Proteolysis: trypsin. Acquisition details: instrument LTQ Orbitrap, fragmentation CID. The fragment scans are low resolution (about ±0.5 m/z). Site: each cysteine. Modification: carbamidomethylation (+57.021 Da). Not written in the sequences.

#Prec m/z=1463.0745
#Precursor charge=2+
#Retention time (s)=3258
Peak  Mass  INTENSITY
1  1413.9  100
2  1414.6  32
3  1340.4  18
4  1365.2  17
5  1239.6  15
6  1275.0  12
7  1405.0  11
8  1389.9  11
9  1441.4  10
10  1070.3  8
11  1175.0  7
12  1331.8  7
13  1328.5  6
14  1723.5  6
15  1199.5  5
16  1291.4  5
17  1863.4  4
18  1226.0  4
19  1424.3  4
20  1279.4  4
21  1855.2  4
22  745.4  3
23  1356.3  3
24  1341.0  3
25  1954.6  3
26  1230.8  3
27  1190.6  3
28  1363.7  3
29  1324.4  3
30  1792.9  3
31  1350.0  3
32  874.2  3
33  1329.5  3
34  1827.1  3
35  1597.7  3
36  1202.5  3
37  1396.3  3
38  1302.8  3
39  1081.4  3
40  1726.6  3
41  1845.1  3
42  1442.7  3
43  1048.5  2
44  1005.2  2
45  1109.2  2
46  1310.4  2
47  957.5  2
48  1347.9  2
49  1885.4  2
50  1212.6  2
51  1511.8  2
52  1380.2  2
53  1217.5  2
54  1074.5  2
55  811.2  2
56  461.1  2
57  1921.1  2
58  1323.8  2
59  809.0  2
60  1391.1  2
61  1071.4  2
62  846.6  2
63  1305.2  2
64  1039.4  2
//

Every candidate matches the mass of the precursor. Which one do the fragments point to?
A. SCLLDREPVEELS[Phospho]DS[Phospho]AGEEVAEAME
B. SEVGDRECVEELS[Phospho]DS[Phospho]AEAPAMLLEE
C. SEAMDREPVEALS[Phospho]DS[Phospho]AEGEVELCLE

SCLLDREPVEELS[Phospho]DS[Phospho]AGEEVAEAME, choice A. Ion types: b and y; matched: 16 for A, 2 for B and 3 for C.

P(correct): 99%
Labelled peaks: b7 = 874.2; b9 = 1070.3; b9 isotope = 1071.4; b21-H3PO4++ = 1175.0; b10 = 1199.5; y11 = 1202.5; b22-H3PO4++ = 1239.6; b23-H3PO4++ = 1275.0; b11-H2O = 1310.4; b11 = 1328.5; b11 isotope = 1329.5; b24-H3PO4++ = 1340.4; b24++ = 1389.9; precursor-H3PO4++ = 1413.9; b12 = 1441.4; b14 = 1723.5; y15 = 1726.6; b16-H3PO4 = 1863.4; y17 = 1954.6